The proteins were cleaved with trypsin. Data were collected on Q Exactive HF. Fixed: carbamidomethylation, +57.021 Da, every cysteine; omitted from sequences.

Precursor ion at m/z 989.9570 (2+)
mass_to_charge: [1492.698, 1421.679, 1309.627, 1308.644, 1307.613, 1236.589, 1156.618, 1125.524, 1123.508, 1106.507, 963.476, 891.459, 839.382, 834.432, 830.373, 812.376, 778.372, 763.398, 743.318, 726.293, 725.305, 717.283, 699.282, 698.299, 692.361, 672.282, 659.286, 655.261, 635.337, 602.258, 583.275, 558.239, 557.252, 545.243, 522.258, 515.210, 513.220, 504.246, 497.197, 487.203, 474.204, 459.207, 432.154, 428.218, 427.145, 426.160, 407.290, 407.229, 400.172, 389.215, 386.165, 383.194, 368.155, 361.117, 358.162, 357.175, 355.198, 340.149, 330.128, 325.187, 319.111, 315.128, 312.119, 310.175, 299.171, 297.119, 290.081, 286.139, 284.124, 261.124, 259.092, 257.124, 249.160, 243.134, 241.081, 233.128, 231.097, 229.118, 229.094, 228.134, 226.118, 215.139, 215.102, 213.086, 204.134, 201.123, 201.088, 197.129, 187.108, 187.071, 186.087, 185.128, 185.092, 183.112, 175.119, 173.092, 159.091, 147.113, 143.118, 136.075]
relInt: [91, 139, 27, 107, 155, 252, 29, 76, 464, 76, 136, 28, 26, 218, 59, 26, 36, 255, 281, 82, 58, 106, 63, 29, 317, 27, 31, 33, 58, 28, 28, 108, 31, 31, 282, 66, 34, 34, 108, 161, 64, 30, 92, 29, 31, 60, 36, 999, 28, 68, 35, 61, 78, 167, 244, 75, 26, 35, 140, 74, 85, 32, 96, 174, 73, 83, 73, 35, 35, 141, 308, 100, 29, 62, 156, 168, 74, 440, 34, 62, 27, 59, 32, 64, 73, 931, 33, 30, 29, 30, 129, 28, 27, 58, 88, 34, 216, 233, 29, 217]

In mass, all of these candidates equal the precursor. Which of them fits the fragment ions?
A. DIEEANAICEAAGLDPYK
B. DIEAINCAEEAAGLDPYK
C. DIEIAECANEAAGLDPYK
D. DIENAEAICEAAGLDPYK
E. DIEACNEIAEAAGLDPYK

DIEEANAICEAAGLDPYK, candidate A. Matched b and y ions per candidate: 19 for A, 11 for B, 11 for C, 16 for D and 11 for E.

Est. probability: 99%
Fragment ions: 147.113 y1, 310.175 y2, 407.229 y3, 522.258 y4, 635.337 y5, 692.361 y6, 763.398 y7, 834.432 y8, 963.476 y9, 1123.508 y10, 1236.589 y11, 1421.679 y13, 1492.698 y14, 229.118 b2, 358.162 b3, 487.203 b4, 558.239 b5, 672.282 b6, 743.318 b7, 389.215 y3-H2O, 504.246 y4-H2O, 340.149 b3-H2O, 655.261 b6-NH3, 725.305 b7-H2O, 726.293 b7-NH3, 839.382 b8-NH3, 201.123 a2, 459.207 a4, 173.092 internal-EA-CO, 185.092 internal-DP-CO, 185.128 internal-AI, 186.087 internal-AN, 201.088 internal-EA, 213.086 internal-DP, 215.139 internal-IE-CO, 231.097 internal-EE-CO, 233.128 internal-PY-CO, 241.081 internal-EE-H2O, 243.134 internal-IE, 257.124 internal-ANA, 259.092 internal-EE, 261.124 internal-PY, 286.139 internal-GLD, 290.081 internal-CE, 297.119 internal-EAN-H2O, 299.171 internal-NAI, 312.119 internal-EEA-H2O, 315.128 internal-EAN, 330.128 internal-EEA, 357.175 internal-AGLD, 361.117 internal-CEA, 383.194 internal-GLDP, 386.165 internal-EANA, 432.154 internal-CEAA, 136.075 Imm-Y